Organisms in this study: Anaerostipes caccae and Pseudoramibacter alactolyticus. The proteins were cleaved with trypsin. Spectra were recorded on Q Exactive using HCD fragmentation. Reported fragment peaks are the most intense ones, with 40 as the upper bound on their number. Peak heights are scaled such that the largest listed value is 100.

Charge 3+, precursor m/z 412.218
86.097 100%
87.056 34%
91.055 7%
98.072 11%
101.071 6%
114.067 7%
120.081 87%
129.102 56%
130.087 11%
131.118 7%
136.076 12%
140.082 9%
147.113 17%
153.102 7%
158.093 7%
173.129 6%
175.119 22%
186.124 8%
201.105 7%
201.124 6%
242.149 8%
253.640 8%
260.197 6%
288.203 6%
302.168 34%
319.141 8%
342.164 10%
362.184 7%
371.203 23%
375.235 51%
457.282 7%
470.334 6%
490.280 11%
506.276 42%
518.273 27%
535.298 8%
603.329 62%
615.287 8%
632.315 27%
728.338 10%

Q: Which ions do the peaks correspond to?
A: 86.097 immonium L/I; 87.056 immonium N; 120.081 b3-H2O^2+; 158.093 y1-NH3; 173.129 internal-SI-CO; 175.119 y1; 201.124 internal-SI; 253.640 y4^2+; 288.203 y2; 302.168 y5^2+; 319.141 internal-GFN; 371.203 b5; 375.235 y3; 490.280 a6; 506.276 y4; 518.273 b6; 603.329 y5; 615.287 b7-NH3; 632.315 b7

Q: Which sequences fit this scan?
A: KAGGGFNPMSIR
Estimated probability: 99%

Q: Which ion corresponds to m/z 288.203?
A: Peak m/z 288.203 -> y2: the last 2 residues (IR), charge 1+.

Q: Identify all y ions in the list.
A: y1, y2, y3, y4 and y5.